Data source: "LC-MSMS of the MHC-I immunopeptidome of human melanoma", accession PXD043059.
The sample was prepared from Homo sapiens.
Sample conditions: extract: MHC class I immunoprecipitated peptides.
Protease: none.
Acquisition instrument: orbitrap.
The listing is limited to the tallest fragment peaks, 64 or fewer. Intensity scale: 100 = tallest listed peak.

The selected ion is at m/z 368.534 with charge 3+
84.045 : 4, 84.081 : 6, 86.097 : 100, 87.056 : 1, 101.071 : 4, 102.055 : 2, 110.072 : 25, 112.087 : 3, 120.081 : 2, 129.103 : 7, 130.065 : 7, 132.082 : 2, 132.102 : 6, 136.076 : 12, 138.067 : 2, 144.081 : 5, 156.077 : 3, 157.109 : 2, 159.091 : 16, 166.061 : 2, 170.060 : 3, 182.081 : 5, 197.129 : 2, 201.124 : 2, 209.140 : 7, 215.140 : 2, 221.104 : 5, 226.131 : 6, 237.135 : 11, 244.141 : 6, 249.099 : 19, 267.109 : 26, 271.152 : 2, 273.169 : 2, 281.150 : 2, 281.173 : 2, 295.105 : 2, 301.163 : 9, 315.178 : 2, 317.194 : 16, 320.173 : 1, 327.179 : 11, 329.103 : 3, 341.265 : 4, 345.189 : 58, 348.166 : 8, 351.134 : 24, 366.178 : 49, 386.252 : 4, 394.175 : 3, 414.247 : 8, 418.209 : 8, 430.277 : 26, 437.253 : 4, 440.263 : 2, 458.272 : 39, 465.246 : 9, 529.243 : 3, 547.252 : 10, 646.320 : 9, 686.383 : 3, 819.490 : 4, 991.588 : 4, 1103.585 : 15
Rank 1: RSTLVEHVY
P(correct): 99%
Other candidates: none in contention
PTMs: none | Chemical formula: C49H78N14O15 | Monoisotopic mass: 1102.5771 Da | Explained intensity: 77% | Bond coverage: 7 of 8 | Protein match: Zinc finger protein 764 (ZNF764, Q96H86) | Measured neutral mass: 1102.580 Da | Stretches of unproven order: R1-S2
Fragment matches: 84.05 (imm E-H2O) | 86.10 (imm L/I) | 102.06 (imm E) | 110.07 (imm H) | 112.09 (imm R-NH3) | 136.08 (imm Y) | 182.08 (y1) | 197.13 (internal-TL-H2O) | 209.14 (internal-HV-CO) | 215.14 (internal-TL) | 226.13 (b2-H2O) | 237.14 (internal-HV) | 244.14 (b2) | 249.10 (internal-EH-H2O) | 267.11 (internal-EH) | 281.15 (y2) | 317.19 (a3) | 327.18 (b3-H2O) | 345.19 (b3) | 348.17 (internal-VEH-H2O) | 366.18 (internal-VEH) | 418.21 (y3) | 430.28 (a4) | 440.26 (b4-H2O) | 458.27 (b4) | 465.25 (internal-VEHV) | 529.24 (y4-H2O) | 547.25 (y4) | 646.32 (y5) | 686.38 (b6) | 1103.59 (p)